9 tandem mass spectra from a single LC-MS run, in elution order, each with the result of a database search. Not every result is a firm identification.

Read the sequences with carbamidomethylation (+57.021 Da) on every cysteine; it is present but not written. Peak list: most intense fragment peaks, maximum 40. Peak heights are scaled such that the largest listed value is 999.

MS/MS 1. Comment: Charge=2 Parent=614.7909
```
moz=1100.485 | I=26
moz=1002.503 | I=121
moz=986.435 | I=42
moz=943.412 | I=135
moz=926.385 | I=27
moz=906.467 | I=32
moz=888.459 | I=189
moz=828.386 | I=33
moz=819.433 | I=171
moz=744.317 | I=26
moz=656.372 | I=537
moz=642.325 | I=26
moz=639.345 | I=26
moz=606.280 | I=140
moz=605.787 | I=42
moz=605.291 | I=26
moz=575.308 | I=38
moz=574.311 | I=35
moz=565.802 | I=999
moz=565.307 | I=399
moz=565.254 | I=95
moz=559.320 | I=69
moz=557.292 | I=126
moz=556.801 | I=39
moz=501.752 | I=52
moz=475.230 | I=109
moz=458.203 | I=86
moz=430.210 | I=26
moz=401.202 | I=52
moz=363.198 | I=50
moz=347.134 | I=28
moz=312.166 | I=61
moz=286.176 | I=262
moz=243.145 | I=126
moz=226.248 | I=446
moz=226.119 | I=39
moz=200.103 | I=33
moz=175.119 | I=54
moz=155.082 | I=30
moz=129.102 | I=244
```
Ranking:
1) KNS(ph)YPPVSTR: 99%
Neutral mass: 1227.567 Da
Annotated peaks:
```
moz=1100.485 | I=26 | annotation=y(9)
moz=1002.503 | I=121 | annotation=y(9)-H3PO4
moz=986.435 | I=42 | annotation=y(8)
moz=943.412 | I=135 | annotation=n/a
moz=926.385 | I=27 | annotation=n/a
moz=906.467 | I=32 | annotation=n/a
moz=888.459 | I=189 | annotation=y(8)-H3PO4
moz=828.386 | I=33 | annotation=n/a
moz=819.433 | I=171 | annotation=y(7)
moz=744.317 | I=26 | annotation=n/a
moz=656.372 | I=537 | annotation=y(6)
moz=642.325 | I=26 | annotation=n/a
moz=639.345 | I=26 | annotation=y(6)-NH3
moz=606.280 | I=140 | annotation=prec-NH3^2
moz=605.787 | I=42 | annotation=prec-H2O^2
moz=605.291 | I=26 | annotation=n/a
moz=575.308 | I=38 | annotation=n/a
moz=574.311 | I=35 | annotation=n/a
moz=565.802 | I=999 | annotation=prec-H3PO4^2
moz=565.307 | I=399 | annotation=n/a
moz=565.254 | I=95 | annotation=n/a
moz=559.320 | I=69 | annotation=y(5)
moz=557.292 | I=126 | annotation=n/a
moz=556.801 | I=39 | annotation=n/a
moz=501.752 | I=52 | annotation=y(9)-H3PO4^2
moz=475.230 | I=109 | annotation=b(4)-H3PO4
moz=458.203 | I=86 | annotation=n/a
moz=430.210 | I=26 | annotation=n/a
moz=401.202 | I=52 | annotation=n/a
moz=363.198 | I=50 | annotation=y(3)
moz=347.134 | I=28 | annotation=n/a
moz=312.166 | I=61 | annotation=b(3)-H3PO4
moz=286.176 | I=262 | annotation=n/a
moz=243.145 | I=126 | annotation=b(2)
moz=226.248 | I=446 | annotation=n/a
moz=226.119 | I=39 | annotation=b(2)-NH3
moz=200.103 | I=33 | annotation=n/a
moz=175.119 | I=54 | annotation=y(1)
moz=155.082 | I=30 | annotation=n/a
moz=129.102 | I=244 | annotation=n/a
```

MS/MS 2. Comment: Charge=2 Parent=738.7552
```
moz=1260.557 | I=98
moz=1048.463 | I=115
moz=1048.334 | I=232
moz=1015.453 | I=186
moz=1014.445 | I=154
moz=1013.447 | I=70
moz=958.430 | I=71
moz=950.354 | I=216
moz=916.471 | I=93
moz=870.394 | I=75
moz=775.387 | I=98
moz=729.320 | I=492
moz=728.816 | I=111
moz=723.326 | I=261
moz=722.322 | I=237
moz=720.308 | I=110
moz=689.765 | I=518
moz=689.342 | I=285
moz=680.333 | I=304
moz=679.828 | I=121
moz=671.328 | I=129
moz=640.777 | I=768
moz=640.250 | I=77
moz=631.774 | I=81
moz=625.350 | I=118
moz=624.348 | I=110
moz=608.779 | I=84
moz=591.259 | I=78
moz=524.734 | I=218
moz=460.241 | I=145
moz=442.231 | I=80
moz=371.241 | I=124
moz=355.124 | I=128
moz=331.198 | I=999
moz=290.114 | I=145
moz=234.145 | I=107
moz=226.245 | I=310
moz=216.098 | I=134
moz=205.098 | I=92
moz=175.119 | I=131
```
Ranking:
1) S(ph)YGS(ph)M(ox)DSLEPSK: 95%
Neutral mass: 1475.496 Da
Annotated peaks:
```
moz=1260.557 | I=98 | annotation=n/a
moz=1048.463 | I=115 | annotation=y(10)-H3PO4
moz=1048.334 | I=232 | annotation=b(9)-H3PO4
moz=1015.453 | I=186 | annotation=n/a
moz=1014.445 | I=154 | annotation=n/a
moz=1013.447 | I=70 | annotation=n/a
moz=958.430 | I=71 | annotation=n/a
moz=950.354 | I=216 | annotation=n/a
moz=916.471 | I=93 | annotation=n/a
moz=870.394 | I=75 | annotation=n/a
moz=775.387 | I=98 | annotation=y(7)
moz=729.320 | I=492 | annotation=n/a
moz=728.816 | I=111 | annotation=n/a
moz=723.326 | I=261 | annotation=n/a
moz=722.322 | I=237 | annotation=n/a
moz=720.308 | I=110 | annotation=n/a
moz=689.765 | I=518 | annotation=prec-H3PO4^2
moz=689.342 | I=285 | annotation=n/a
moz=680.333 | I=304 | annotation=n/a
moz=679.828 | I=121 | annotation=n/a
moz=671.328 | I=129 | annotation=n/a
moz=640.777 | I=768 | annotation=n/a
moz=640.250 | I=77 | annotation=n/a
moz=631.774 | I=81 | annotation=n/a
moz=625.350 | I=118 | annotation=n/a
moz=624.348 | I=110 | annotation=n/a
moz=608.779 | I=84 | annotation=n/a
moz=591.259 | I=78 | annotation=n/a
moz=524.734 | I=218 | annotation=y(10)-H3PO4^2
moz=460.241 | I=145 | annotation=y(4)
moz=442.231 | I=80 | annotation=y(4)-H2O
moz=371.241 | I=124 | annotation=n/a
moz=355.124 | I=128 | annotation=n/a
moz=331.198 | I=999 | annotation=y(3)
moz=290.114 | I=145 | annotation=b(3)-H3PO4
moz=234.145 | I=107 | annotation=y(2)
moz=226.245 | I=310 | annotation=n/a
moz=216.098 | I=134 | annotation=n/a
moz=205.098 | I=92 | annotation=n/a
moz=175.119 | I=131 | annotation=n/a
```

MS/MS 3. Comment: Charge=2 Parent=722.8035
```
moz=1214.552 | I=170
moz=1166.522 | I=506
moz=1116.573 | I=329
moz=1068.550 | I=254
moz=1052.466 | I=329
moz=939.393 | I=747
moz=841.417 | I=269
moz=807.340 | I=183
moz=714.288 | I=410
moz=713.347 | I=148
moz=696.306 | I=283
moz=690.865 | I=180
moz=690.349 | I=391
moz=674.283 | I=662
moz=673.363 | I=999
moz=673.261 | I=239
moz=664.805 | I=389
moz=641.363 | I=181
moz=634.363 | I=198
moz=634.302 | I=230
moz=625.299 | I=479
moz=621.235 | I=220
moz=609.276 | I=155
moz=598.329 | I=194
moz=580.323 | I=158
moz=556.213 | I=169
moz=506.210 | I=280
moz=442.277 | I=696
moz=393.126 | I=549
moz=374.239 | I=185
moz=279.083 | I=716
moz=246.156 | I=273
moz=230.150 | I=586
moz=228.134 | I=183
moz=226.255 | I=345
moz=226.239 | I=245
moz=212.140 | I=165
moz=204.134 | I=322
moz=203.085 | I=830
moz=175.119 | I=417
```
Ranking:
1) M(ox)MNLDQSS(ph)PVAR: 50%
2) MM(ox)NLDQSS(ph)PVAR: 45%
Localization is not certain.
Neutral mass: 1443.592 Da
Annotated peaks for the first candidate:
```
moz=1214.552 | I=170 | annotation=n/a
moz=1166.522 | I=506 | annotation=y(10)
moz=1116.573 | I=329 | annotation=n/a
moz=1068.550 | I=254 | annotation=y(10)-H3PO4
moz=1052.466 | I=329 | annotation=n/a
moz=939.393 | I=747 | annotation=y(8)
moz=841.417 | I=269 | annotation=y(8)-H3PO4
moz=807.340 | I=183 | annotation=y(7)-NH3
moz=714.288 | I=410 | annotation=prec-NH3^2
moz=713.347 | I=148 | annotation=n/a
moz=696.306 | I=283 | annotation=y(6)
moz=690.865 | I=180 | annotation=n/a
moz=690.349 | I=391 | annotation=n/a
moz=674.283 | I=662 | annotation=n/a
moz=673.363 | I=999 | annotation=n/a
moz=673.261 | I=239 | annotation=n/a
moz=664.805 | I=389 | annotation=n/a
moz=641.363 | I=181 | annotation=n/a
moz=634.363 | I=198 | annotation=n/a
moz=634.302 | I=230 | annotation=n/a
moz=625.299 | I=479 | annotation=n/a
moz=621.235 | I=220 | annotation=b(5)
moz=609.276 | I=155 | annotation=y(5)
moz=598.329 | I=194 | annotation=y(6)-H3PO4
moz=580.323 | I=158 | annotation=n/a
moz=556.213 | I=169 | annotation=n/a
moz=506.210 | I=280 | annotation=b(4)
moz=442.277 | I=696 | annotation=y(4)
moz=393.126 | I=549 | annotation=b(3)
moz=374.239 | I=185 | annotation=n/a
moz=279.083 | I=716 | annotation=b(2)
moz=246.156 | I=273 | annotation=y(2)
moz=230.150 | I=586 | annotation=n/a
moz=228.134 | I=183 | annotation=internal NL
moz=226.255 | I=345 | annotation=n/a
moz=226.239 | I=245 | annotation=n/a
moz=212.140 | I=165 | annotation=n/a
moz=204.134 | I=322 | annotation=n/a
moz=203.085 | I=830 | annotation=n/a
moz=175.119 | I=417 | annotation=y(1)
```

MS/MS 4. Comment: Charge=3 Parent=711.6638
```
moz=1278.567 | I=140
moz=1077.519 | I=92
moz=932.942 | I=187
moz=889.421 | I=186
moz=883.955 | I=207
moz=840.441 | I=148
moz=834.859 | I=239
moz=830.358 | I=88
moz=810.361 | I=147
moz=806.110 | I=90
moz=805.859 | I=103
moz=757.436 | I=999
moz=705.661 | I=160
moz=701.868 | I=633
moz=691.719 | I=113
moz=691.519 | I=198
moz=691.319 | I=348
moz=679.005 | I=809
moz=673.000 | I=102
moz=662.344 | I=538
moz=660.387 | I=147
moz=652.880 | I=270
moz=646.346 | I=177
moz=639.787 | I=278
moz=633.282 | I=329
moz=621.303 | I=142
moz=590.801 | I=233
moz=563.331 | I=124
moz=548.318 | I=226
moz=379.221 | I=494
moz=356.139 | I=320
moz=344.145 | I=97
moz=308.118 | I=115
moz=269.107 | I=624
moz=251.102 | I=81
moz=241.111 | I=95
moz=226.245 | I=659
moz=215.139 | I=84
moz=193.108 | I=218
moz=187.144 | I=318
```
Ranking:
1) HMSPPT(ph)PPKAAT(ph)PPPPPPR: 90%
Neutral mass: 2131.970 Da
Annotated peaks:
```
moz=1278.567 | I=140 | annotation=b(12)-H3PO4
moz=1077.519 | I=92 | annotation=n/a
moz=932.942 | I=187 | annotation=y(17)^2
moz=889.421 | I=186 | annotation=y(16)^2
moz=883.955 | I=207 | annotation=y(17)-H3PO4^2
moz=840.441 | I=148 | annotation=y(16)-H3PO4^2
moz=834.859 | I=239 | annotation=n/a
moz=830.358 | I=88 | annotation=n/a
moz=810.361 | I=147 | annotation=n/a
moz=806.110 | I=90 | annotation=n/a
moz=805.859 | I=103 | annotation=n/a
moz=757.436 | I=999 | annotation=y(7)
moz=705.661 | I=160 | annotation=prec-H2O^3
moz=701.868 | I=633 | annotation=y(13)^2
moz=691.719 | I=113 | annotation=n/a
moz=691.519 | I=198 | annotation=n/a
moz=691.319 | I=348 | annotation=n/a
moz=679.005 | I=809 | annotation=prec-H3PO4^3
moz=673.000 | I=102 | annotation=n/a
moz=662.344 | I=538 | annotation=n/a
moz=660.387 | I=147 | annotation=y(6)
moz=652.880 | I=270 | annotation=y(13)-H3PO4^2
moz=646.346 | I=177 | annotation=n/a
moz=639.787 | I=278 | annotation=b(12)-H3PO4^2
moz=633.282 | I=329 | annotation=b(6)-H3PO4
moz=621.303 | I=142 | annotation=n/a
moz=590.801 | I=233 | annotation=n/a
moz=563.331 | I=124 | annotation=y(5)
moz=548.318 | I=226 | annotation=n/a
moz=379.221 | I=494 | annotation=y(7)^2
moz=356.139 | I=320 | annotation=b(3)
moz=344.145 | I=97 | annotation=n/a
moz=308.118 | I=115 | annotation=n/a
moz=269.107 | I=624 | annotation=b(2)
moz=251.102 | I=81 | annotation=n/a
moz=241.111 | I=95 | annotation=a(2)
moz=226.245 | I=659 | annotation=n/a
moz=215.139 | I=84 | annotation=n/a
moz=193.108 | I=218 | annotation=n/a
moz=187.144 | I=318 | annotation=n/a
```

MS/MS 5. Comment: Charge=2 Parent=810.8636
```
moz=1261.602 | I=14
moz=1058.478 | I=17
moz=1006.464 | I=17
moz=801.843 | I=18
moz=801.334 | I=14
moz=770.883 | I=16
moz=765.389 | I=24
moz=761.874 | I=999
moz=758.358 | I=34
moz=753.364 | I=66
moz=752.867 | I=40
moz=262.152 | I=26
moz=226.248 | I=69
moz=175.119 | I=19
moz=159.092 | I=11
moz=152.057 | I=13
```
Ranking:
1) RGWSVGDFS(ph)SLSSR: 20%
2) RGWSVGDFSSLS(ph)SR: 20%
3) RGWSVGDFSS(ph)LSSR: 20%
Localization is not certain.
Neutral mass: 1619.713 Da
Annotated peaks for the first candidate:
```
moz=1261.602 | I=14 | annotation=b(12)-H3PO4
moz=1058.478 | I=17 | annotation=n/a
moz=1006.464 | I=17 | annotation=n/a
moz=801.843 | I=18 | annotation=prec-H2O^2
moz=801.334 | I=14 | annotation=n/a
moz=770.883 | I=16 | annotation=n/a
moz=765.389 | I=24 | annotation=y(7)-H3PO4
moz=761.874 | I=999 | annotation=prec-H3PO4^2
moz=758.358 | I=34 | annotation=b(7)
moz=753.364 | I=66 | annotation=n/a
moz=752.867 | I=40 | annotation=n/a
moz=262.152 | I=26 | annotation=y(2)
moz=226.248 | I=69 | annotation=n/a
moz=175.119 | I=19 | annotation=y(1)
moz=159.092 | I=11 | annotation=imm(W)
moz=152.057 | I=13 | annotation=n/a
```

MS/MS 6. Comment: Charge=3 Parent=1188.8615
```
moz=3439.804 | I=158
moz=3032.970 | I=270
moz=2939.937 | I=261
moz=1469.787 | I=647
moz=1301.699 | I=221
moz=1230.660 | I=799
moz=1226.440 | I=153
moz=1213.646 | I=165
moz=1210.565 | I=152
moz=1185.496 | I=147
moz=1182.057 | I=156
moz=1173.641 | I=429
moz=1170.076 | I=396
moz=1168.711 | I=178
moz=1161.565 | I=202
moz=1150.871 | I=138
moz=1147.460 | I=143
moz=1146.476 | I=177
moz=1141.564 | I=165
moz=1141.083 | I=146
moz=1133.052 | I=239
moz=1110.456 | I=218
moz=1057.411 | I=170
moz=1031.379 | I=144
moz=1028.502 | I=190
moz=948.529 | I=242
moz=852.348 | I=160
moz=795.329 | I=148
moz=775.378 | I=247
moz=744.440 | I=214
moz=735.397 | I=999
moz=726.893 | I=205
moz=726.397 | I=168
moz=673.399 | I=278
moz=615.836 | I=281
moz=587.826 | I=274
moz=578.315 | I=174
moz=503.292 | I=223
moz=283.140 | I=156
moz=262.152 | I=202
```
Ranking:
1) AAAS(ph)NGDEGSSQAGPGPDSGSGSAPAAGPGAGFAGIQLSR: 45%
2) AAASNGDEGS(ph)SQAGPGPDSGSGSAPAAGPGAGFAGIQLSR: 25%
3) AAASNGDEGSS(ph)QAGPGPDSGSGSAPAAGPGAGFAGIQLSR: 15%
Localization is not certain.
Neutral mass: 3563.563 Da
Annotated peaks for the first candidate:
```
moz=3439.804 | I=158 | annotation=n/a
moz=3032.970 | I=270 | annotation=n/a
moz=2939.937 | I=261 | annotation=n/a
moz=1469.787 | I=647 | annotation=y(16)
moz=1301.699 | I=221 | annotation=y(14)
moz=1230.660 | I=799 | annotation=y(13)
moz=1226.440 | I=153 | annotation=b(13)
moz=1213.646 | I=165 | annotation=y(13)-NH3
moz=1210.565 | I=152 | annotation=n/a
moz=1185.496 | I=147 | annotation=n/a
moz=1182.057 | I=156 | annotation=n/a
moz=1173.641 | I=429 | annotation=y(12)
moz=1170.076 | I=396 | annotation=y(27)^2
moz=1168.711 | I=178 | annotation=n/a
moz=1161.565 | I=202 | annotation=y(27)-NH3^2
moz=1150.871 | I=138 | annotation=n/a
moz=1147.460 | I=143 | annotation=n/a
moz=1146.476 | I=177 | annotation=n/a
moz=1141.564 | I=165 | annotation=y(26)^2
moz=1141.083 | I=146 | annotation=n/a
moz=1133.052 | I=239 | annotation=y(26)-NH3^2
moz=1110.456 | I=218 | annotation=n/a
moz=1057.411 | I=170 | annotation=b(12)-H3PO4
moz=1031.379 | I=144 | annotation=n/a
moz=1028.502 | I=190 | annotation=n/a
moz=948.529 | I=242 | annotation=y(9)
moz=852.348 | I=160 | annotation=n/a
moz=795.329 | I=148 | annotation=n/a
moz=775.378 | I=247 | annotation=n/a
moz=744.440 | I=214 | annotation=y(7)
moz=735.397 | I=999 | annotation=y(16)^2
moz=726.893 | I=205 | annotation=y(16)-NH3^2
moz=726.397 | I=168 | annotation=y(16)-H2O^2
moz=673.399 | I=278 | annotation=y(6)
moz=615.836 | I=281 | annotation=y(13)^2
moz=587.826 | I=274 | annotation=n/a
moz=578.315 | I=174 | annotation=y(12)-H2O^2
moz=503.292 | I=223 | annotation=y(4)
moz=283.140 | I=156 | annotation=b(4)-H3PO4
moz=262.152 | I=202 | annotation=y(2)
```

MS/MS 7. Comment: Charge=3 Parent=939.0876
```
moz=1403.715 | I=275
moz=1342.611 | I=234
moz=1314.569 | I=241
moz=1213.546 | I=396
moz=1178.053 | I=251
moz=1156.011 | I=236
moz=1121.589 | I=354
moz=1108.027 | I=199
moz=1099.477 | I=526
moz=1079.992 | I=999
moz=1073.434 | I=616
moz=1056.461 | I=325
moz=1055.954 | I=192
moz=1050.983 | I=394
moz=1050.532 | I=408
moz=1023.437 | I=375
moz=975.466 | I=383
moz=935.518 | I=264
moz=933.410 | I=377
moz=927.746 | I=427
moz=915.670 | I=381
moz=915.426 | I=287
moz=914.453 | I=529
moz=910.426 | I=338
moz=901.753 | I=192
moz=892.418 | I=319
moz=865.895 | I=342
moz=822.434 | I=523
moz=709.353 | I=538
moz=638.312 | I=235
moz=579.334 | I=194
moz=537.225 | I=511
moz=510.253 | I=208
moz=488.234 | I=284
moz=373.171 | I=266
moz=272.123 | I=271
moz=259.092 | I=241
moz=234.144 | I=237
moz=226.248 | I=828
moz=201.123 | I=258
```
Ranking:
1) TSTTNLSSNSDHS(ph)PNAADIIAQEFSK: 40%
2) TSTTNLSS(ph)NSDHSPNAADIIAQEFSK: 35%
3) TSTTNLSSNS(ph)DHSPNAADIIAQEFSK: 10%
Localization is not certain.
Neutral mass: 2814.241 Da
Annotated peaks for the first candidate:
```
moz=1403.715 | I=275 | annotation=y(13)
moz=1342.611 | I=234 | annotation=n/a
moz=1314.569 | I=241 | annotation=n/a
moz=1213.546 | I=396 | annotation=n/a
moz=1178.053 | I=251 | annotation=n/a
moz=1156.011 | I=236 | annotation=y(21)^2
moz=1121.589 | I=354 | annotation=y(10)
moz=1108.027 | I=199 | annotation=n/a
moz=1099.477 | I=526 | annotation=y(20)^2
moz=1079.992 | I=999 | annotation=n/a
moz=1073.434 | I=616 | annotation=n/a
moz=1056.461 | I=325 | annotation=y(19)^2 isotope
moz=1055.954 | I=192 | annotation=y(19)^2
moz=1050.983 | I=394 | annotation=n/a
moz=1050.532 | I=408 | annotation=n/a
moz=1023.437 | I=375 | annotation=n/a
moz=975.466 | I=383 | annotation=n/a
moz=935.518 | I=264 | annotation=y(8)
moz=933.410 | I=377 | annotation=prec-NH3^3
moz=927.746 | I=427 | annotation=n/a
moz=915.670 | I=381 | annotation=n/a
moz=915.426 | I=287 | annotation=n/a
moz=914.453 | I=529 | annotation=n/a
moz=910.426 | I=338 | annotation=n/a
moz=901.753 | I=192 | annotation=n/a
moz=892.418 | I=319 | annotation=n/a
moz=865.895 | I=342 | annotation=n/a
moz=822.434 | I=523 | annotation=y(7)
moz=709.353 | I=538 | annotation=y(6)
moz=638.312 | I=235 | annotation=y(5)
moz=579.334 | I=194 | annotation=n/a
moz=537.225 | I=511 | annotation=n/a
moz=510.253 | I=208 | annotation=y(4)
moz=488.234 | I=284 | annotation=n/a
moz=373.171 | I=266 | annotation=b(4)-H2O
moz=272.123 | I=271 | annotation=b(3)-H2O
moz=259.092 | I=241 | annotation=n/a
moz=234.144 | I=237 | annotation=y(2)
moz=226.248 | I=828 | annotation=n/a
moz=201.123 | I=258 | annotation=n/a
```

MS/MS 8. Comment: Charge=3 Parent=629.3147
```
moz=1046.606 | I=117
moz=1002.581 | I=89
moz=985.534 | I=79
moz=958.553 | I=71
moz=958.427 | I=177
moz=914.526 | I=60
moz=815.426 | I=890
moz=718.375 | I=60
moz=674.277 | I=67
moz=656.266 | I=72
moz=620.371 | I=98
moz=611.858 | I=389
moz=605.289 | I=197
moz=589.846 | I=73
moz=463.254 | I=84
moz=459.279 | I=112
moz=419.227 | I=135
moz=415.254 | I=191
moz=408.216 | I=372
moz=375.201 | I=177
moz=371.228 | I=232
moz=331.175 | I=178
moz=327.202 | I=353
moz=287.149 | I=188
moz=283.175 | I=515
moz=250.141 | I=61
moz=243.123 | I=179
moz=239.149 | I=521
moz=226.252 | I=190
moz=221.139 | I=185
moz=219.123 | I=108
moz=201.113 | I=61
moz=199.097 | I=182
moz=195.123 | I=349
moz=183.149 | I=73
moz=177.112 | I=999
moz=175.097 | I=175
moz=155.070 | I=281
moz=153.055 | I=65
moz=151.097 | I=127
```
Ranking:
1) RYMGT(ph)IVGISDLDPLR: 50%
2) RY(ph)MGTIVGISDLDPLR: 40%
Localization is not certain.
Neutral mass: 1884.922 Da
Annotated peaks for the first candidate:
```
moz=1046.606 | I=117 | annotation=n/a
moz=1002.581 | I=89 | annotation=n/a
moz=985.534 | I=79 | annotation=y(9)
moz=958.553 | I=71 | annotation=n/a
moz=958.427 | I=177 | annotation=b(8)
moz=914.526 | I=60 | annotation=n/a
moz=815.426 | I=890 | annotation=y(7)
moz=718.375 | I=60 | annotation=y(13)^2
moz=674.277 | I=67 | annotation=n/a
moz=656.266 | I=72 | annotation=n/a
moz=620.371 | I=98 | annotation=n/a
moz=611.858 | I=389 | annotation=n/a
moz=605.289 | I=197 | annotation=n/a
moz=589.846 | I=73 | annotation=n/a
moz=463.254 | I=84 | annotation=n/a
moz=459.279 | I=112 | annotation=n/a
moz=419.227 | I=135 | annotation=n/a
moz=415.254 | I=191 | annotation=n/a
moz=408.216 | I=372 | annotation=y(7)^2
moz=375.201 | I=177 | annotation=n/a
moz=371.228 | I=232 | annotation=n/a
moz=331.175 | I=178 | annotation=n/a
moz=327.202 | I=353 | annotation=n/a
moz=287.149 | I=188 | annotation=n/a
moz=283.175 | I=515 | annotation=n/a
moz=250.141 | I=61 | annotation=n/a
moz=243.123 | I=179 | annotation=n/a
moz=239.149 | I=521 | annotation=n/a
moz=226.252 | I=190 | annotation=n/a
moz=221.139 | I=185 | annotation=n/a
moz=219.123 | I=108 | annotation=n/a
moz=201.113 | I=61 | annotation=n/a
moz=199.097 | I=182 | annotation=n/a
moz=195.123 | I=349 | annotation=n/a
moz=183.149 | I=73 | annotation=n/a
moz=177.112 | I=999 | annotation=n/a
moz=175.097 | I=175 | annotation=n/a
moz=155.070 | I=281 | annotation=n/a
moz=153.055 | I=65 | annotation=n/a
moz=151.097 | I=127 | annotation=n/a
```

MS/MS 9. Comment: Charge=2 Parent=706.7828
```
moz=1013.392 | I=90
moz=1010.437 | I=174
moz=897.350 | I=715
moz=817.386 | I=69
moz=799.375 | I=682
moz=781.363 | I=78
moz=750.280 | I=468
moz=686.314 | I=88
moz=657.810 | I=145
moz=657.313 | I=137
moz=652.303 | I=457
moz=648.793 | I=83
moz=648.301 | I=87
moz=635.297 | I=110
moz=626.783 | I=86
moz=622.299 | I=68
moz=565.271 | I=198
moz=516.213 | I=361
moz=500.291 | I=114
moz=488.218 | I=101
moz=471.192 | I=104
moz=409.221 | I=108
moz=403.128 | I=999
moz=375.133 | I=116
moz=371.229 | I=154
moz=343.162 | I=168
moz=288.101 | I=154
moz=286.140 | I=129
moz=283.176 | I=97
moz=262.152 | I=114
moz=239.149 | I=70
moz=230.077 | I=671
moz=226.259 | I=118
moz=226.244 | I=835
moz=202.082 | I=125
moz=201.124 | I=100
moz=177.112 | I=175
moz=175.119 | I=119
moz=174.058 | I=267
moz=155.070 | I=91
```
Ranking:
1) (ac)-MNDLFSSS(ph)FSR: 65%
2) (ac)-MNDLFSS(ph)SFSR: 30%
Localization is not certain.
Neutral mass: 1411.551 Da
Annotated peaks for the first candidate:
```
moz=1013.392 | I=90 | annotation=n/a
moz=1010.437 | I=174 | annotation=y(8)
moz=897.350 | I=715 | annotation=y(7)
moz=817.386 | I=69 | annotation=n/a
moz=799.375 | I=682 | annotation=y(7)-H3PO4
moz=781.363 | I=78 | annotation=n/a
moz=750.280 | I=468 | annotation=y(6)
moz=686.314 | I=88 | annotation=n/a
moz=657.810 | I=145 | annotation=n/a
moz=657.313 | I=137 | annotation=n/a
moz=652.303 | I=457 | annotation=y(6)-H3PO4
moz=648.793 | I=83 | annotation=n/a
moz=648.301 | I=87 | annotation=n/a
moz=635.297 | I=110 | annotation=n/a
moz=626.783 | I=86 | annotation=n/a
moz=622.299 | I=68 | annotation=n/a
moz=565.271 | I=198 | annotation=y(5)-H3PO4
moz=516.213 | I=361 | annotation=b(4)
moz=500.291 | I=114 | annotation=n/a
moz=488.218 | I=101 | annotation=a(4)
moz=471.192 | I=104 | annotation=n/a
moz=409.221 | I=108 | annotation=y(3)
moz=403.128 | I=999 | annotation=b(3)
moz=375.133 | I=116 | annotation=a(3)
moz=371.229 | I=154 | annotation=n/a
moz=343.162 | I=168 | annotation=internal NDL
moz=288.101 | I=154 | annotation=b(2)
moz=286.140 | I=129 | annotation=n/a
moz=283.176 | I=97 | annotation=n/a
moz=262.152 | I=114 | annotation=y(2)
moz=239.149 | I=70 | annotation=n/a
moz=230.077 | I=671 | annotation=internal ND
moz=226.259 | I=118 | annotation=n/a
moz=226.244 | I=835 | annotation=n/a
moz=202.082 | I=125 | annotation=internal ND-CO
moz=201.124 | I=100 | annotation=n/a
moz=177.112 | I=175 | annotation=n/a
moz=175.119 | I=119 | annotation=y(1)
moz=174.058 | I=267 | annotation=b(1)
moz=155.070 | I=91 | annotation=n/a
```

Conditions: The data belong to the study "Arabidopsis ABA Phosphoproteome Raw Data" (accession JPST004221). Species: Arabidopsis thaliana. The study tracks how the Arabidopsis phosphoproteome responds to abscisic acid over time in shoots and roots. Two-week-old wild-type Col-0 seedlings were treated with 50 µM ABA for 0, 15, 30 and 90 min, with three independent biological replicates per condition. Recorded for this sample: strain: Col-0; genotype: wild type; material: root; treatment: abscisic acid (ABA); dose: 50 µM; time: 0 min; extract: phosphopeptide enrichment (HAMMOC). The proteins had been digested by trypsin. These are HCD spectra acquired on Q Exactive.